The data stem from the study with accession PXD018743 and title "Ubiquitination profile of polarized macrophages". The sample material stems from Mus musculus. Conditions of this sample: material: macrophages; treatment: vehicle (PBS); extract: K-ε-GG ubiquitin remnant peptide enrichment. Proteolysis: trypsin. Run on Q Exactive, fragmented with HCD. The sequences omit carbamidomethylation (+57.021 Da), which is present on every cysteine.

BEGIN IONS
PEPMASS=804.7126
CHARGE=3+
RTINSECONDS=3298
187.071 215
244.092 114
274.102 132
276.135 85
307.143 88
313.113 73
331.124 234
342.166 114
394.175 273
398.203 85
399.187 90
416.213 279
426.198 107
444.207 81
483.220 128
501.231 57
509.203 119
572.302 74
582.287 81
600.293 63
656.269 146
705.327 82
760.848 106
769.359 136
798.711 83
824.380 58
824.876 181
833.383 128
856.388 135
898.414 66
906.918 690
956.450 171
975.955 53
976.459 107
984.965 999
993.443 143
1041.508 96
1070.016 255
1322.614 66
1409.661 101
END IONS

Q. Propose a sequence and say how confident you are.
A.
  SGEGLGVFQQSSK(+114.04)HSLFDSCK | almost certain

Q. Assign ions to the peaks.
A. 307.143 [y2], 394.175 [y3], 509.203 [y4], 656.269 [y5], 769.359 [y6], 856.388 [y7], 993.443 [y8], 1322.614 [y10], 705.327 [y11 2+], 833.383 [y13 2+], 906.918 [y14 2+], 956.450 [y15 2+], 984.965 [y16 2+], 1041.508 [y17 2+], 1070.016 [y18 2+], 274.102 [b3], 331.124 [b4], 444.207 [b5], 501.231 [b6], 600.293 [b7], 760.848 [y12-NH3 2+], 824.380 [y13-H2O 2+], 824.876 [y13-NH3 2+], 898.414 [y14-NH3 2+], 975.955 [y16-H2O 2+], 976.459 [y16-NH3 2+], 313.113 [b4-H2O], 426.198 [b5-H2O], 483.220 [b6-H2O], 582.287 [b7-H2O], 416.213 [a5], 572.302 [a7], 798.711 [p-H2O 3+], 187.071 [internal-GE], 244.092 [internal-GEG], 276.135 [internal-FQ]

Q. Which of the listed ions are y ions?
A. y2, y3, y4, y5, y6, y7, y8, y10, y11, y13, y14, y15, y16, y17 and y18.

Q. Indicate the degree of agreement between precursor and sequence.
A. We calculate m/z 804.7131, so the error is -0.7 ppm.